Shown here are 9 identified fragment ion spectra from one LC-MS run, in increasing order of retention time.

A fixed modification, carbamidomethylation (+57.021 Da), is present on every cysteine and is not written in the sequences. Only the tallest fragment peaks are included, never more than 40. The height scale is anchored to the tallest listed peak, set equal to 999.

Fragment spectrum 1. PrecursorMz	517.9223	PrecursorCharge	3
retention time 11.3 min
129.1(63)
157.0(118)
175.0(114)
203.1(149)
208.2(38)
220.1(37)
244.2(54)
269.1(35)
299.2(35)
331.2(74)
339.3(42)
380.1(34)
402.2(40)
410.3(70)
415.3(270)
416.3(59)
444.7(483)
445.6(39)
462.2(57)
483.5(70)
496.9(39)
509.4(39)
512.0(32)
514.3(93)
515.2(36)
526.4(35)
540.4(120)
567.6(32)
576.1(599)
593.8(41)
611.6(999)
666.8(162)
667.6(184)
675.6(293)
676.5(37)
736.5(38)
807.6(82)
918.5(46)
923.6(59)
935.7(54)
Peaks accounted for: 415.3 y4; 208.2 y4^2; 923.6 y9; 462.2 y9^2; 540.4 y10^2 +R; 576.1 y11^2 +A; 611.6 y12^2 +A; 675.6 y13^2 +Q; 203.1 b2 +SD; 331.2 b3 +Q; 402.2 b4 +A; 129.1 y1-H2O; 244.2 y2-NH3; 526.4 y5-H2O; 444.7 y13-H2O^3; 175.0 a2; 666.8 y13-H2O^2 or y13-NH3^2; 416.3 y4 isotope
Rank 1: SDQAARPPGQEPGNK (90%)
Error: +0.9 ppm
Explained intensity: 75%
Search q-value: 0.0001
Protein match: Bifunctional enzyme IspD/IspF (ispDF, A0AAX3WBI1)
Position in protein: 2-16
Species: Methylorubrum extorquens

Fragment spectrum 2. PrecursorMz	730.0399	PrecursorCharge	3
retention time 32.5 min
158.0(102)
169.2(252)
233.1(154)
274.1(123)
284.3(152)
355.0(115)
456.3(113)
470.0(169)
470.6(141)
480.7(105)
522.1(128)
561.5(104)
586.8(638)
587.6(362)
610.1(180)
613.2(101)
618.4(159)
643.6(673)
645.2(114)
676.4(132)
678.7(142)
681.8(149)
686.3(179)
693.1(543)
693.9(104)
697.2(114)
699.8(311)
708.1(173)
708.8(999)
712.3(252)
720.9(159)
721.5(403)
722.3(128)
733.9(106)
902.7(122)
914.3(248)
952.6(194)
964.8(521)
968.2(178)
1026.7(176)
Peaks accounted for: 274.1 y2 +VR; 561.5 y5 +GET; 902.7 y8 +IEV; 586.8 y11^2 +GGR; 693.1 y13^2 +PD; 914.3 y17^2; 964.8 y18^2 +T; 676.4 b6; 158.0 y1-NH3; 233.1 a2; 643.6 y18^3 or b12^2
Rank 1: M(ox)ITGQEKPDGGRIEVGETVR (90%)
Error: +1.1 ppm
Explained intensity: 36%
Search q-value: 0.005
Protein match: Energy-dependent translational throttle protein EttA (ettA, A0A1S1P0Y7)
Position in protein: 363-382
Species: Methylorubrum extorquens

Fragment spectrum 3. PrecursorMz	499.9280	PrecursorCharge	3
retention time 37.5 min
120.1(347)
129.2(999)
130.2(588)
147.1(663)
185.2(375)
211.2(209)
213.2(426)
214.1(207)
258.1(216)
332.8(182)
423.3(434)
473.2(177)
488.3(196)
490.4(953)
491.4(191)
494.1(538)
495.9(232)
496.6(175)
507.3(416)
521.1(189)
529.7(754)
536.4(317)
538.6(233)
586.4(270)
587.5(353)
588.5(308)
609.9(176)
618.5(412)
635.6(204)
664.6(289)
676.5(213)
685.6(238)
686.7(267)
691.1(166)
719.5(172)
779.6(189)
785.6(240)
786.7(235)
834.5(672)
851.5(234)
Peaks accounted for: 147.1 y1 +K; 423.3 y3 +FE; 536.4 y4 +L; 664.6 y5 +K; 332.8 y5^2; 779.6 y6 +D; 490.4 b4; 618.5 b5 +Q; 719.5 b6 +T; 834.5 b7 +D; 538.6 b9^2 +KL; 676.5 b11^2 +FE; 129.2 y1-H2O; 495.9 y8-H2O^2; 211.2 b2-NH3; 494.1 p-H2O^3; 120.1 immonium F; 491.4 b4 isotope
Rank 1: ARFDQTDKLFEK (99%)
Error: -0.1 ppm
Explained intensity: 53%
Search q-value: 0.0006

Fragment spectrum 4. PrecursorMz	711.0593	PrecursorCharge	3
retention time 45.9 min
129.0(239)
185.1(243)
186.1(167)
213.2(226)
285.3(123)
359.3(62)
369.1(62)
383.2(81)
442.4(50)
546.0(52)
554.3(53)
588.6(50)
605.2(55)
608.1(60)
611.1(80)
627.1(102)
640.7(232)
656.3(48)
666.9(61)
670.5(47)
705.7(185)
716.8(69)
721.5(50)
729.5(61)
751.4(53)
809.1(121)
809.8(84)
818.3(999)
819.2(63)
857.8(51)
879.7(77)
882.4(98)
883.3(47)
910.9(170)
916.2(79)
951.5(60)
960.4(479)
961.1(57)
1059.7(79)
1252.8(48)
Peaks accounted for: 359.3 y3 +ALR; 729.5 y6 +EQI; 1252.8 y12; 627.1 y12^2; 818.3 y16^2; 546.0 y16^3; 882.4 y17^2 +K; 910.9 y18^2 +G; 960.4 y19^2 +V; 640.7 y19^3; 213.2 b2 +LV; 383.2 b8^2; 879.7 b9 +D; 809.1 y16-H2O^2; 185.1 b4^2 or a2
Rank 1: LVVGKPGLDGHSNGAEQIALR (90%)
Error: +0.7 ppm
Explained intensity: 61%
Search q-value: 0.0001
Protein match: Protein meaA (KEC54_01200, A0AAX3WFR7)
Position in protein: 533-553
Species: Methylorubrum extorquens

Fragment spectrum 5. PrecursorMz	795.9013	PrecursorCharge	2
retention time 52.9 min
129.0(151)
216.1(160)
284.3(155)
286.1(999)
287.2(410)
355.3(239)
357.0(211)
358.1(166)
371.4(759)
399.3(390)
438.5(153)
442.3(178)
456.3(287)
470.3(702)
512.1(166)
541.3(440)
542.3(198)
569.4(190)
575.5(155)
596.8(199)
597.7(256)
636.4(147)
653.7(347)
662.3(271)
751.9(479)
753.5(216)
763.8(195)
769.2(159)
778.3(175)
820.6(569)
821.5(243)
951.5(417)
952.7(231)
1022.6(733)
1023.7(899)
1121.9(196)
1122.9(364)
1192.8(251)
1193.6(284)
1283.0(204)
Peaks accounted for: 438.5 y4; 575.5 y5 +H; 662.3 y6 +S; 820.6 y8 +GT; 951.5 y9 +M; 1022.6 y10 +A; 512.1 y10^2; 1121.9 y11 +V; 653.7 y13^2 +LA; 286.1 b3 +VDA; 399.3 b4 +L; 470.3 b5 +A; 569.4 b6 +V; 753.5 b8-H2O; 371.4 a4; 442.3 a5; 541.3 a6; 596.8 y12^2 or b13-H2O^2; 1192.8 y12 or b13-H2O; 821.5 y8 isotope; 952.7 y9 isotope
Rank 1: VDALAVAMGTSHGAYK (99%)
Error: +0.5 ppm
Explained intensity: 60%
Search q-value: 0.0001
Protein match: Fructose-1,6-bisphosphate aldolase (fba, A0A1S1NYK5)
Position in protein: 187-202
Species: Methylorubrum extorquens

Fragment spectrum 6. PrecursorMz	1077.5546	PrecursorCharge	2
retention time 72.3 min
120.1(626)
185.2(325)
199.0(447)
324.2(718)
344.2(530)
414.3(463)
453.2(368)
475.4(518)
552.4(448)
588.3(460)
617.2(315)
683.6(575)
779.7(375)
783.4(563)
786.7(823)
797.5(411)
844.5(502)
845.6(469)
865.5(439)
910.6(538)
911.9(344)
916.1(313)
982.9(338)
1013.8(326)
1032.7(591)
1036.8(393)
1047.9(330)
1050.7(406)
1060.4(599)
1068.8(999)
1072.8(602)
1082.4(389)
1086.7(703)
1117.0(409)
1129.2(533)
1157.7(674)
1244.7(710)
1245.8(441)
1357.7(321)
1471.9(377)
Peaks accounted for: 1086.7 y10; 1157.7 y11 +A; 1244.7 y12 +S; 1357.7 y13 +I; 1471.9 y14 +N; 683.6 b6; 797.5 b7 +N; 910.6 b8 +I; 552.4 b5-H2O; 1050.7 b10-H2O; 120.1 immonium F; 1245.8 y12 isotope
Rank 1: AHFTLLNISAPPAAVAEM(ox)ER (90%)
Error: +0.3 ppm
Explained intensity: 32%
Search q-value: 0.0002
Protein match: Small ribosomal subunit protein bS6 (rpsF, A9W8G4)
Position in protein: 58-77
Species: Methylorubrum extorquens

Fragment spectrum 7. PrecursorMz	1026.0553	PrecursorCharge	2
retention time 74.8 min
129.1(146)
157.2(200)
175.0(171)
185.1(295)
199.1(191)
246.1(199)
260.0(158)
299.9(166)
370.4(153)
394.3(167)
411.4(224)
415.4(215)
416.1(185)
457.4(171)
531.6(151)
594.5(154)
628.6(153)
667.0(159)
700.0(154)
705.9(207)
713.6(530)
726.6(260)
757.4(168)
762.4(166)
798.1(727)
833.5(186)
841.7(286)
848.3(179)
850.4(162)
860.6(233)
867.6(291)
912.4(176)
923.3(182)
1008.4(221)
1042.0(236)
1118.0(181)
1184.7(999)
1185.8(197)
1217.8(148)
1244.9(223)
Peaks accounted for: 175.0 y1 +R; 246.1 y2 +A; 416.1 y4 +AV; 713.6 y7 +PLS; 860.6 y8 +F; 1184.7 y11 +PVQ; 628.6 y12^2 +A; 798.1 y16^2; 841.7 y17^2 +S; 185.1 b2 +IA; 370.4 b4 +GQ; 457.4 b5 +S; 867.6 b10; 850.4 b10-NH3; 157.2 a2 or y1-H2O; 1185.8 y11 isotope
Rank 1: IAGQSPANGAPVQFPLSAVAR (99%)
Error: +0.0 ppm
Explained intensity: 53%
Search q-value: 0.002

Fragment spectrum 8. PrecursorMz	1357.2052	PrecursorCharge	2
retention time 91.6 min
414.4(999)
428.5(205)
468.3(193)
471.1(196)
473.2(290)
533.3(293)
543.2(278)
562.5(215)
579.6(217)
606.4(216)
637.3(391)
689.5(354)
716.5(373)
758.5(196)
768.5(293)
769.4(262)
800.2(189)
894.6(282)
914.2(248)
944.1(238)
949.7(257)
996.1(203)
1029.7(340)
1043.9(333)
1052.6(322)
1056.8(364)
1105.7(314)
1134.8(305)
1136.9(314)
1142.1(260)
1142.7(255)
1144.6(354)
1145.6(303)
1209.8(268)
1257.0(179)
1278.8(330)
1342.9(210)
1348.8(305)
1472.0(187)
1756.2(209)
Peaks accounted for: 689.5 y6; 1029.7 y9 +QIV; 1342.9 y12 +ANQ; 1472.0 y13 +E; 1756.2 y16 +AVN; 1105.7 y20^2; 716.5 b7
Rank 1: SVMADVLQNAVNEANQQIVTDKGLR (90%)
Error: +3.5 ppm
Explained intensity: 17%
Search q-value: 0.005
Protein match: Trigger factor (tig, A9W5F4)
Position in protein: 61-85
Species: Methylorubrum extorquens

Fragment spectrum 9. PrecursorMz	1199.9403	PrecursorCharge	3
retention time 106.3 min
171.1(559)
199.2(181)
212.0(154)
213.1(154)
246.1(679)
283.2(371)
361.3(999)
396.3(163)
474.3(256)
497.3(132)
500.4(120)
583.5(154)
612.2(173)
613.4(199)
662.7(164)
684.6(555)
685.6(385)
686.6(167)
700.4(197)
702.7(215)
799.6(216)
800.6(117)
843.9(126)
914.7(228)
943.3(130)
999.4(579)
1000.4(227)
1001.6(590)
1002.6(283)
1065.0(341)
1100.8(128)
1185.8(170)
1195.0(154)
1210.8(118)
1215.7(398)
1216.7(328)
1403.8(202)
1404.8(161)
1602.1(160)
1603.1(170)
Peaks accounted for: 246.1 y2 +AR; 361.3 y3 +D; 474.3 y4 +I; 684.6 y6 +PL; 799.6 y7 +D; 914.7 y8 +D; 1001.6 y9 +S; 1100.8 y10 +V; 1215.7 y11 +D; 1065.0 y20^2; 1195.0 y22^2 +LF; 199.2 b2 +VV; 1210.8 b12; 662.7 b13^2 +L; 1185.8 y22-H2O^2; 171.1 a2; 999.4 b19^2 or y19^2; 1602.1 b15 or y15; 800.6 y7 isotope; 1002.6 y9 isotope; 1216.7 y11 isotope
Rank 1: VVPDSAEAEKALLFMPNALTDGIDVSDDPLIDAR (90%)
Error: +2.0 ppm
Explained intensity: 67%
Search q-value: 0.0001

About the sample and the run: Sampled organism(s): Methylorubrum extorquens PA1. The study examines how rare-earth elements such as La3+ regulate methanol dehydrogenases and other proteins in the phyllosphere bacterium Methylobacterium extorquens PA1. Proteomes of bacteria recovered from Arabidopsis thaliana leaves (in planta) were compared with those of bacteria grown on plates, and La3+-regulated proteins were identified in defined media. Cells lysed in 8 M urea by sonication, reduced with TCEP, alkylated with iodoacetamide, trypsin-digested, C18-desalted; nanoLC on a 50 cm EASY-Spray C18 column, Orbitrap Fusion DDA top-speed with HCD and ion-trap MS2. Sample conditions: strain: PA1; material: bacterial cells. The enzyme used for digestion was trypsin. Spectra from Orbitrap Fusion, fragmentation method HCD. Low-resolution MS/MS; allow 0.5 m/z on fragment masses.